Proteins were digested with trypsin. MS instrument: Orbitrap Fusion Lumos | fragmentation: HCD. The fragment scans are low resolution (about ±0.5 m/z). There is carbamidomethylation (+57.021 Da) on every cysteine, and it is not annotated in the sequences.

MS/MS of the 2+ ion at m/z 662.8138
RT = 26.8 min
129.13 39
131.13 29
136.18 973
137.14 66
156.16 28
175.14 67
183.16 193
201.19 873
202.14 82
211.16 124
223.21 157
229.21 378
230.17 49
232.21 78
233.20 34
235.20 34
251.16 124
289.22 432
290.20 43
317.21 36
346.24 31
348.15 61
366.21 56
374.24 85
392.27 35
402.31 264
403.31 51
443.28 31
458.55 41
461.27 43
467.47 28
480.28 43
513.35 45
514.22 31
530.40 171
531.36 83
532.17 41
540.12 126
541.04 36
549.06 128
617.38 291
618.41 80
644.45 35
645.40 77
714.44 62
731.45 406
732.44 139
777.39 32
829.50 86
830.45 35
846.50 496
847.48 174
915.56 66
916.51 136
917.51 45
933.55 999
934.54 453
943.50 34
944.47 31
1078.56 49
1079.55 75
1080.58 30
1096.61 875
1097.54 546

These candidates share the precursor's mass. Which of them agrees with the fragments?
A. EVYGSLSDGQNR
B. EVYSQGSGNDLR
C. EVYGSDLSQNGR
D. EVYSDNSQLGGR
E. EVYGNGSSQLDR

Final answer: D, EVYSDNSQLGGR.

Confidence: 0.99
Peak labels: 136.18 imm(Y), 175.14 y1, 201.19 a2, 211.16 b2-H2O, 229.21 b2, 232.21 y2, 289.22 y3, 374.24 b3-H2O, 392.27 b3, 402.31 y4, 403.31 y4 isotope, 461.27 b4-H2O, 467.47 y9 2+, 513.35 y5-NH3, 530.40 y5, 549.06 y10 2+, 617.38 y6, 618.41 y6 isotope, 714.44 y7-NH3, 731.45 y7, 732.44 y7 isotope, 777.39 b7-H2O, 829.50 y8-NH3, 830.45 y8-NH3 isotope, 846.50 y8, 847.48 y8 isotope, 915.56 y9-H2O, 916.51 y9-NH3, 917.51 y9-NH3 isotope, 933.55 y9, 934.54 y9 isotope, 1078.56 y10-H2O, 1079.55 y10-NH3, 1080.58 y10-NH3 isotope, 1096.61 y10, 1097.54 y10 isotope